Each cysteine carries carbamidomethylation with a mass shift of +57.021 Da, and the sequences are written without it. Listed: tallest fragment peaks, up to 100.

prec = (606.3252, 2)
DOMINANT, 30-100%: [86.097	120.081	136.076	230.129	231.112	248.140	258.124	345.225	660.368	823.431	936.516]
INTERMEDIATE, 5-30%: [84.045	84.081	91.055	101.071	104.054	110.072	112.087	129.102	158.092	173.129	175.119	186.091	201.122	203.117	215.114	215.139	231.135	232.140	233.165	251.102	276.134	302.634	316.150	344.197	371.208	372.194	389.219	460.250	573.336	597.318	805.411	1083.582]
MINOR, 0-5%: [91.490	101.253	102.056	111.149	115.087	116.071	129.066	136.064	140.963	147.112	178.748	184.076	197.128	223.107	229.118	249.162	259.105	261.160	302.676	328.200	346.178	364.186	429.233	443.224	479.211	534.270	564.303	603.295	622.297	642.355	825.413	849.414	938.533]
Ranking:
  QFIYSIDLGR	confident
Chemical formula: C56H86N14O16
Monoisotopic mass: 1210.6346 Da
Mass error: +1.0 ppm
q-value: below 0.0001
From protein: GDP-L-fucose synthase (EmuJ_000476900, A0A068Y5G1)
Position in protein: 231-240
Fragment matches: y1 at 175.119, y2 at 232.140, y3 at 345.225, y4 at 460.250, y5 at 573.336, y6 at 660.368, y7 at 823.431, y8 at 936.516, y9 at 1083.582, b2 at 276.134, b3 at 389.219, y1-NH3 at 158.092, y2-NH3 at 215.114, y3-NH3 at 328.200, y4-NH3 at 443.224, y6-H2O at 642.355, b2-H2O at 258.124, b2-NH3 at 259.105, b3-H2O at 371.208, b3-NH3 at 372.194, b4-H2O at 534.270, b7-H2O at 849.414, a1 at 101.071, a2 at 248.140, prec-H2O++ at 597.318, SI-CO internal at 173.129, SI internal at 201.122, YS-CO internal at 223.107, ID internal at 229.118, FI-CO internal at 233.165, YS internal at 251.102, FI internal at 261.160, SID internal at 316.150, IYS-H2O internal at 346.178, IYS internal at 364.186, SIDL internal at 429.233, YSID internal at 479.211, Imm-Q-NH3 at 84.045, Imm-L/I at 86.097, Imm-R-NH3 at 112.087, Imm-F at 120.081, Imm-Y at 136.076

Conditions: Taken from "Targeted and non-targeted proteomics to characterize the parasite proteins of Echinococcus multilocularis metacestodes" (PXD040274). Sample origin: Echinococcus multilocularis. The sample: material: metacestode vesicle tissue; method: nanoLC C18, Q Exactive, data-dependent label-free. Digest: trypsin. The experiment used HCD for fragmentation.